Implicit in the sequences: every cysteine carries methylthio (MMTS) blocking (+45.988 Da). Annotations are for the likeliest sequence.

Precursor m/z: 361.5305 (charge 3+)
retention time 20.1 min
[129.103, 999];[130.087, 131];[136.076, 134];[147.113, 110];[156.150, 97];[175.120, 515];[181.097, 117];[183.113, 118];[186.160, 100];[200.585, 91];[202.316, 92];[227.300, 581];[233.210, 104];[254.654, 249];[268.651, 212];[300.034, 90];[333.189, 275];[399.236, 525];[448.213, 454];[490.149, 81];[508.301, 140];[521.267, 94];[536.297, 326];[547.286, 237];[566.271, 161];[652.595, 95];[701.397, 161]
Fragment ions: 175.120 is y1 | 333.189 is y3 | 448.213 is y4 | 547.286 is y5 | 399.236 is b3 | 536.297 is b4 | 268.651 is b4 2+ | 508.301 is a4
Leading candidate: RLEHVDSAR
Certainty: 90%
Also possible: none in contention
Mods: none
Molecular formula: C44H75N17O15
Calculated mass: 1081.5629 Da
Mass error: +6.3 ppm
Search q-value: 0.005
Precursor neutral mass: 1081.570 Da
Stretches of unproven order: R1-E3, S7-A8

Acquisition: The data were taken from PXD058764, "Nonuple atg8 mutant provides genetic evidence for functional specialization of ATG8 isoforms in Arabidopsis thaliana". Origin (species): Arabidopsis thaliana. Recorded for this sample: strain: Col-0; material: seedlings, 7-day-old; extract: streptavidin pull-down of biotinylated proteins, on-bead trypsin digest. The enzyme used for digestion was trypsin. Run on Orbitrap Exploris 480, fragmented with HCD.